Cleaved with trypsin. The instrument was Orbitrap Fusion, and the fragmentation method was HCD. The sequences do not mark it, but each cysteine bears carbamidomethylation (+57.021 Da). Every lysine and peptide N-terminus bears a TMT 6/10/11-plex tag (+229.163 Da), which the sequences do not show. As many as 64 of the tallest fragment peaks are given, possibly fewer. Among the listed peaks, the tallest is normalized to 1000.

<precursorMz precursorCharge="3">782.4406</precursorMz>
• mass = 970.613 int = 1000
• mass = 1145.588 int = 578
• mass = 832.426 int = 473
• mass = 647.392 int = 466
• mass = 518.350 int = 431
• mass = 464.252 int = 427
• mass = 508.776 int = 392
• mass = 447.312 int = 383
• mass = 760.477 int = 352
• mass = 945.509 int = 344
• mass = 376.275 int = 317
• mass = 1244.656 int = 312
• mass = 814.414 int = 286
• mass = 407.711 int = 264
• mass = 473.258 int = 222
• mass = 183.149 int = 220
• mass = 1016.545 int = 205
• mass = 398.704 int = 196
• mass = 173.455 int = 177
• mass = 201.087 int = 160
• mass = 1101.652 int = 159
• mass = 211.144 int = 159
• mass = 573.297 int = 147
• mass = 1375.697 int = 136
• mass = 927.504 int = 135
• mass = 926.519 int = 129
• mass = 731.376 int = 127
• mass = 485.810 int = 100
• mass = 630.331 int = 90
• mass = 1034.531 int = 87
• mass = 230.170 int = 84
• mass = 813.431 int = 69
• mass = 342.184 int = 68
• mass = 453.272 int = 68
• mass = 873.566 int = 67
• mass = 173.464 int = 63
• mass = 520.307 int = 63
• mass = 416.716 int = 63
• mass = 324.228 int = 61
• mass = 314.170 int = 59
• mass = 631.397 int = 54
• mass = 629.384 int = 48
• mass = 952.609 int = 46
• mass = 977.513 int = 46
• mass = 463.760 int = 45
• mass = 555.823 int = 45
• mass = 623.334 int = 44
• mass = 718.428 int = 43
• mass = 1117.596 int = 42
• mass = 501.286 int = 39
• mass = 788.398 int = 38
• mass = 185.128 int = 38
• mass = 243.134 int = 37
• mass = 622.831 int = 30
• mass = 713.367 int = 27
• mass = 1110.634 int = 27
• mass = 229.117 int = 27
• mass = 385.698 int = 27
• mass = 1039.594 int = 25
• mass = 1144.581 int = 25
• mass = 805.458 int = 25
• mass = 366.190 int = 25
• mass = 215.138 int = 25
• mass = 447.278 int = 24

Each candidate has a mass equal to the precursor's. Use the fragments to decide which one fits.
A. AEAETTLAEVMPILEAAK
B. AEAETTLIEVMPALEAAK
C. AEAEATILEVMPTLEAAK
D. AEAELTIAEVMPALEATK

A

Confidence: 0.99
Assigned peaks: 376.275 (y1 +K), 447.312 (y2 +A), 518.350 (y3 +A), 647.392 (y4 +E), 760.477 (y5 +L), 873.566 (y6 +I), 970.613 (y7 +P), 485.810 (y7^2+), 1101.652 (y8 +M), 501.286 (b3 +AEA), 630.331 (b4 +E), 731.376 (b5 +T), 832.426 (b6 +T), 945.509 (b7 +L), 1016.545 (b8 +A), 1145.588 (b9 +E), 1244.656 (b10 +V), 1375.697 (b11 +M), 629.384 (y4-H2O), 952.609 (y7-H2O), 713.367 (b5-H2O), 814.414 (b6-H2O), 927.504 (b7-H2O), 1117.596 (a9), 183.149 (internal-PI-CO), 185.128 (internal-LA), 201.087 (internal-EA), 211.144 (internal-PI), 215.138 (internal-TL), 229.117 (internal-EV), 243.134 (internal-LE), 314.170 (internal-LAE), 324.228 (internal-PIL), 342.184 (internal-MPI), 453.272 (internal-PILE), 230.170 (intact tag)